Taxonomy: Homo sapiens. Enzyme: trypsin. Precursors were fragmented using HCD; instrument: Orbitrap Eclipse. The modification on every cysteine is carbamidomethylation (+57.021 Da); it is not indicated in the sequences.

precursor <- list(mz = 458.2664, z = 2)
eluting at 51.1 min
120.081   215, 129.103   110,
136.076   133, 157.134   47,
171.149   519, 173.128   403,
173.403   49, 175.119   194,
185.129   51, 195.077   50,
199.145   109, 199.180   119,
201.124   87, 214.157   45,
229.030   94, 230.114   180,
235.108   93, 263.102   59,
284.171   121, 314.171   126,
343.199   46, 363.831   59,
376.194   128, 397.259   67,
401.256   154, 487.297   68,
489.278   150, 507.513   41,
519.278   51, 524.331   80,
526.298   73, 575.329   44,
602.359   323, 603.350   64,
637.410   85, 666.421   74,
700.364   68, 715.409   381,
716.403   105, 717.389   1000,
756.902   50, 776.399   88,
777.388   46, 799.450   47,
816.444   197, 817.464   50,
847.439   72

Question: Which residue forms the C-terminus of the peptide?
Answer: R = arginine.

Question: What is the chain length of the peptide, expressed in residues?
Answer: Number of residues: 8.

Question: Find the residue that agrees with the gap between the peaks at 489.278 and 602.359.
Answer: The observed gap, 113.081, agrees with the residue mass of leucine or isoleucine (L/I), 113.084.

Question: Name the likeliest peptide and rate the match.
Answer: VVDLLSNR (almost certain)

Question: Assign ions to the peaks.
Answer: 171.149 a2 | 173.128 int(LS-CO) | 175.119 y1 | 199.145 b2 | 201.124 int(LS) | 314.171 b3 | 376.194 y3 | 489.278 y4 | 602.359 y5 | 700.364 y6-NH3 | 717.389 y6
Likely co-fragmented peptide: TQILAASYELHK, charge 3, m/z 458.59; its peaks: 230.114 b2 | 284.171 y2 | 343.199 b3 | 397.259 y3 | 526.298 y4 | 776.399 y6